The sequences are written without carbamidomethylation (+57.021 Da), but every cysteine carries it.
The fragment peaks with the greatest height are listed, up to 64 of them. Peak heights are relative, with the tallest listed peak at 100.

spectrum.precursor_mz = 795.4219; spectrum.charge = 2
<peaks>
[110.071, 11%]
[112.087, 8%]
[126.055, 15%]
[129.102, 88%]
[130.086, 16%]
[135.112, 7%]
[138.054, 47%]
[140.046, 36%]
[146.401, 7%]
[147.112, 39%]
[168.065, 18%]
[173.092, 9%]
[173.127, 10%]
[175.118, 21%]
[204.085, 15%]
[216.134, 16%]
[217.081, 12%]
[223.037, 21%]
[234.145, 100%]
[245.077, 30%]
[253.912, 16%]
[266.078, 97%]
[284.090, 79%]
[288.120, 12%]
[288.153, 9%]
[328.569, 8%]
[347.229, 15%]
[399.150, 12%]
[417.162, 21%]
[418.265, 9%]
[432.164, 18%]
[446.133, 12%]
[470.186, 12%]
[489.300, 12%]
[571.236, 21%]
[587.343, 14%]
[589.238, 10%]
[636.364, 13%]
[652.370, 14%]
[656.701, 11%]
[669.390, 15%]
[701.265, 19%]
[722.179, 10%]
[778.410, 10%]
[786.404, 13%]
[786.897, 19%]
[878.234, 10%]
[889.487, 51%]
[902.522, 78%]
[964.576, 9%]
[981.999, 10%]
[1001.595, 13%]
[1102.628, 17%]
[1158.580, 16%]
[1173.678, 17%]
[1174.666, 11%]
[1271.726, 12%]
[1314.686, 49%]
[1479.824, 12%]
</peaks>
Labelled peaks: 147.11 -> y1 +K, 234.15 -> y2 +S, 347.23 -> y3 +I, 418.27 -> y4 +A, 489.30 -> y5 +A, 902.52 -> y9, 1001.60 -> y10 +V, 1102.63 -> y11 +T, 1173.68 -> y12 +A, 587.34 -> y12(2+), 173.09 -> b2 +AT, 288.12 -> b3 +D, 417.16 -> b4 +E, 589.24 -> b6 +AT, 129.10 -> y1-18, 130.09 -> y1-17, 216.13 -> y2-18, 399.15 -> b4-18, 470.19 -> b5-18, 571.24 -> b6-18, 786.40 -> prec-18(2+), 786.90 -> prec-17(2+)
Proposed sequence: ATDEATVGKEVAAISK, probability 0.99
PTMs: none
Calculated monoisotopic mass: 1588.8308 Da
Precursor mass error: -1.0 ppm
Explained intensity: 42%
Protein: GTP cyclohydrolase 1 (NEMVEDRAFT_v1g199909, A7RNY6)
Position in protein: 13-28
Measured neutral mass: 1588.829 Da
Order not shown by the fragments: A1-T2, G8-V11

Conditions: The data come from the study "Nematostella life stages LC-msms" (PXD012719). This sample is of Nematostella vectensis origin. Digestion protease: trypsin. Instrument | Q Exactive. The peak lists were processed by MaxQuant, which moves fragments of known charge to their 1+ m/z.